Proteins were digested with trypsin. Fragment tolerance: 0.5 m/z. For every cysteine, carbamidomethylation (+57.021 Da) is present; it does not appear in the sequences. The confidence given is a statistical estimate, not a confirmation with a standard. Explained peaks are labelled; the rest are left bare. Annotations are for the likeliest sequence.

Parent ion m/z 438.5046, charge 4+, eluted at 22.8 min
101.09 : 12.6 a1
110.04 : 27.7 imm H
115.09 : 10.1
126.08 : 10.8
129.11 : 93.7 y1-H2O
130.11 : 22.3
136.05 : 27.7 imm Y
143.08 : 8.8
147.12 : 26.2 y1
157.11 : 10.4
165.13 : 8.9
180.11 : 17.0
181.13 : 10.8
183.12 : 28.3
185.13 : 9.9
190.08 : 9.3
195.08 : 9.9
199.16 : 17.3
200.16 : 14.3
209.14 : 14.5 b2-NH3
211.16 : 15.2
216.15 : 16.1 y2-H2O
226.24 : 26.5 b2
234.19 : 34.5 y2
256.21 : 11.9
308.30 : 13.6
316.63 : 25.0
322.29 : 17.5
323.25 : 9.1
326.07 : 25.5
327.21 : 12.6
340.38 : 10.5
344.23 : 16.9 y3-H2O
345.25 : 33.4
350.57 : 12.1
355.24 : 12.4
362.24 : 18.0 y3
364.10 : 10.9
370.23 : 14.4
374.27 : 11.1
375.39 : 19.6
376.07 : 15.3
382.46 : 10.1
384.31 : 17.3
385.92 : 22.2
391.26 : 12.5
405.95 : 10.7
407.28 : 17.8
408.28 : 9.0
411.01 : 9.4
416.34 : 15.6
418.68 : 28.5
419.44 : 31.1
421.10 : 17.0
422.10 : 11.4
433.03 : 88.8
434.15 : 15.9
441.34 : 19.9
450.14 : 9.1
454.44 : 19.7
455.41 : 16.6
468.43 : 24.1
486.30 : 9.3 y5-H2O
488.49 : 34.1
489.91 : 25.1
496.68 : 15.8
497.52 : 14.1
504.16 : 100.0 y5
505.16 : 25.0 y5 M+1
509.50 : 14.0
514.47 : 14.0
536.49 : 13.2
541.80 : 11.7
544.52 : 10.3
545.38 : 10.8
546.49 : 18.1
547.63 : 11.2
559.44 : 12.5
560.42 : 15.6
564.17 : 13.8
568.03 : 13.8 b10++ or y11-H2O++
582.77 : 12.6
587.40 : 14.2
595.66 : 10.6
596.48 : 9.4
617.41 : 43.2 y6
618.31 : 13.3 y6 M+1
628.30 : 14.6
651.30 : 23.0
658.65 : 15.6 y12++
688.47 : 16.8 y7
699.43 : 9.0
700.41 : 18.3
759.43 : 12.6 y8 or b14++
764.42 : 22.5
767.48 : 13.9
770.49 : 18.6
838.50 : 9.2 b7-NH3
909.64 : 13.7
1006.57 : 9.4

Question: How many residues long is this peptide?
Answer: Residues: 16.

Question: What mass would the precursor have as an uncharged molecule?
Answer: Multiplying (m/z − 1.00728) by 4 gives a neutral mass of 1749.989 Da.

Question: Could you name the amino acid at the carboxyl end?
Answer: K (lysine).

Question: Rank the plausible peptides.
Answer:
  KPPIYKQHAALAAQSK: secure, 99%